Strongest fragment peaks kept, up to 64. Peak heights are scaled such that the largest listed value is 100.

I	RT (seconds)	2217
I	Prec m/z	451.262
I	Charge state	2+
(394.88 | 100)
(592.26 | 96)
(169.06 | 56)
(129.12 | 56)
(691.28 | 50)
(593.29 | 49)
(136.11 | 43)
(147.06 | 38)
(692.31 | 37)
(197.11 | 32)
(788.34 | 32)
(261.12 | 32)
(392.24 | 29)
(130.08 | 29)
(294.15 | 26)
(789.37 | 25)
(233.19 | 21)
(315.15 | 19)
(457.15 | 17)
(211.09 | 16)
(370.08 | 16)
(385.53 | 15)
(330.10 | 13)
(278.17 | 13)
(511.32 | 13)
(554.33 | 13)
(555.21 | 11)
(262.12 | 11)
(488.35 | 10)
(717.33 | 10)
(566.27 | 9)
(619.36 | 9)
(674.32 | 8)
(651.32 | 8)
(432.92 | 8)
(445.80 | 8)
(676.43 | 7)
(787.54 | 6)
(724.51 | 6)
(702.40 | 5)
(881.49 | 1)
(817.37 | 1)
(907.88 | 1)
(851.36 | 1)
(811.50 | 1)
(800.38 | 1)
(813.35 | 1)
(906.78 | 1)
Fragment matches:
147.06	y1
278.17	y2
392.24	y3
592.26	y5
691.28	y6
788.34	y7
394.88	y7^2
211.09	b2
129.12	y1-H2O
261.12	y2-NH3
674.32	y6-NH3
593.29	y5 isotope
Matches:
#1 IPVSLNMK | 0.99
Calculated monoisotopic mass: 900.5103 Da
Intensity explained: 51%
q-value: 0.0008
Species: Xenopus laevis
Neutral mass: 900.509 Da

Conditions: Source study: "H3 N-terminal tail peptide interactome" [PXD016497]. Sample species: Xenopus laevis. Recorded for this sample: material: egg extract; extract: biotinylated H3.3 N-terminal tail peptide pull-down, streptavidin beads. Proteins were cut into peptides with trypsin. MS/MS on Orbitrap Fusion, fragmentation by HCD. Fragment m/z values are accurate only to about 0.5.